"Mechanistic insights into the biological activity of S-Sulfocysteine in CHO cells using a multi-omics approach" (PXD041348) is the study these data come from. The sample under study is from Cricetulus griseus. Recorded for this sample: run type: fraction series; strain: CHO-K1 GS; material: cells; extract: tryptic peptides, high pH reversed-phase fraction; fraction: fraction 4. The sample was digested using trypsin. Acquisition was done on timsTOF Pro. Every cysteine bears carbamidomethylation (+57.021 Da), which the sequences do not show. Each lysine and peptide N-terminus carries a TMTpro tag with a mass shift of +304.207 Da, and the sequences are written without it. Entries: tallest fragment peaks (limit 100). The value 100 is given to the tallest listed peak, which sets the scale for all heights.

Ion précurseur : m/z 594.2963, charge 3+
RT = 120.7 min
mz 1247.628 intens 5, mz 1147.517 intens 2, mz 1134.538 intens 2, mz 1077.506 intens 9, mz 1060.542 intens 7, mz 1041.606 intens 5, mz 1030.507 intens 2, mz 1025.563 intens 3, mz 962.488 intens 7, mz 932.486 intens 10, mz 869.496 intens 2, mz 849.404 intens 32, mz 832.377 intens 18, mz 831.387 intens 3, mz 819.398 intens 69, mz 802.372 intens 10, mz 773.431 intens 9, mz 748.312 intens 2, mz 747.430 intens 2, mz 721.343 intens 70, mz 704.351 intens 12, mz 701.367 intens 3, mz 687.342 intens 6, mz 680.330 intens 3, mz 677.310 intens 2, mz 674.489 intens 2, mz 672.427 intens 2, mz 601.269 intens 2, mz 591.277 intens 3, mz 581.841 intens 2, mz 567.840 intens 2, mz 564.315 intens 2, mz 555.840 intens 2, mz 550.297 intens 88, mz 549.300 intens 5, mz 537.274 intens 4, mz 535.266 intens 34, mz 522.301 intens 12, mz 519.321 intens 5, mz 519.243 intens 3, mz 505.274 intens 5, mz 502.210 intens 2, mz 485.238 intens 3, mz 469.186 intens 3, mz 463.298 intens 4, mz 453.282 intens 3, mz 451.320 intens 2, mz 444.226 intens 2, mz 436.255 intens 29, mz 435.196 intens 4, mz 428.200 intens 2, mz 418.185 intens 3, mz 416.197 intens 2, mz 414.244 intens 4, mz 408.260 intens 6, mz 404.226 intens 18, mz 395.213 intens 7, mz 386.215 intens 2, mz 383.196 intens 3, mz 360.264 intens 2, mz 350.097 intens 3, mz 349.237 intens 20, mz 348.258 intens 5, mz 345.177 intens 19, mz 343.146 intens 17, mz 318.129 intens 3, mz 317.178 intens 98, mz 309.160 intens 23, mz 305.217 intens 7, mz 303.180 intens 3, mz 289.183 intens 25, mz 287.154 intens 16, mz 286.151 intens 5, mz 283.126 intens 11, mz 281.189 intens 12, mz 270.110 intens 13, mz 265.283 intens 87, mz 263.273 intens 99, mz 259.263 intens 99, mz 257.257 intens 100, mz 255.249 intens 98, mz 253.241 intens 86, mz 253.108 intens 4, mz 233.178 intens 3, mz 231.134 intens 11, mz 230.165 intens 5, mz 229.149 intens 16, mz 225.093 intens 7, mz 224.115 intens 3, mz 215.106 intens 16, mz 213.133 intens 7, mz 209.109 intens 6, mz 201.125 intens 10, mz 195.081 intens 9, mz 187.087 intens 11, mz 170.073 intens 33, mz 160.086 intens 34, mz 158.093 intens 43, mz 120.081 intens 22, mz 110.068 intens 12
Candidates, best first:
- MNPGDLQWMTAGR: 99%
Chemical formula: C70[13C]7H122N20[15N]2O22S2; Calculated mass: 1779.8721 Da; Matched intensity: 30%; Backbone bonds with an ion: 10 of 12; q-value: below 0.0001; Neutral mass: 1779.867 Da
Matched peaks: 158.09: y1-NH3, 270.11: int. PGD, 286.15: y3-NH3, 303.18: y3, 305.22: cleaved tag, 386.22: y4-H2O, 404.23: y4, 408.26: a1, 416.20: y7-H2O^2, 436.26: b1, 522.30: a2, 535.27: y5, 550.30: b2, 687.34: b4-NH3, 721.34: y6, 802.37: b5-NH3, 819.40: b5, 831.39: y7-H2O, 832.38: y7-NH3, 849.40: y7, 932.49: b6, 962.49: y8, 1060.54: b7, 1077.51: y9, 1134.54: y10